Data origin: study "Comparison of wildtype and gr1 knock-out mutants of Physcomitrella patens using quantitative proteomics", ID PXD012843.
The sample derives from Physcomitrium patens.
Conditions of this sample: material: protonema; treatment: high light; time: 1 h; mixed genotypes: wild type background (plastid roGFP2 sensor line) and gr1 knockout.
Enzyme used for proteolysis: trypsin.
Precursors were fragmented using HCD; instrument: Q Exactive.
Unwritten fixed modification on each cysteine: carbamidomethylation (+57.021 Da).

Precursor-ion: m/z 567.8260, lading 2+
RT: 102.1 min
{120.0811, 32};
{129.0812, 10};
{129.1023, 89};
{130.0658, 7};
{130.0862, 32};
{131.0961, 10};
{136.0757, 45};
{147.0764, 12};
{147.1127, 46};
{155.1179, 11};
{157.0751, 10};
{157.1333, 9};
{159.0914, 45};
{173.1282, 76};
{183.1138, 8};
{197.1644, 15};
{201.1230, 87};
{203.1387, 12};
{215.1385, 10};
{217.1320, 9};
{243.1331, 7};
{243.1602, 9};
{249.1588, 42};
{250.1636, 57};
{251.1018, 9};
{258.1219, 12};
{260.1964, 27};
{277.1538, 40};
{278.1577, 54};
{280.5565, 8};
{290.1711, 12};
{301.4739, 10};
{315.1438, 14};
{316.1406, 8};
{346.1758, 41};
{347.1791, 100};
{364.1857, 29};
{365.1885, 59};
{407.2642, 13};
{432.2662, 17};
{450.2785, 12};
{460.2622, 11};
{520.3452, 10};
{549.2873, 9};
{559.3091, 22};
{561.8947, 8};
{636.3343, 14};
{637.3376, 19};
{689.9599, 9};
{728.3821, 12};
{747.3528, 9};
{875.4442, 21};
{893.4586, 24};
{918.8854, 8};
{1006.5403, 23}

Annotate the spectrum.
immonium F at 120.0811, y1-H2O at 129.1023, y1-NH3 at 130.0862, y1 at 147.1127, y2 at 260.1964, y3 at 407.2642, y4 at 520.3452, parent-NH3++ at 559.3091, b6 at 728.3821, b7 at 875.4442, y7 at 893.4586, y8 at 1006.5403

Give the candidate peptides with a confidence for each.
KLEEDIFIK
Probability correct: 0.99

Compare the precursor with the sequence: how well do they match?
m/z calculated: 567.8239. Resulting error: +3.7 ppm.

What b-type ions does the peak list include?
b6 and b7.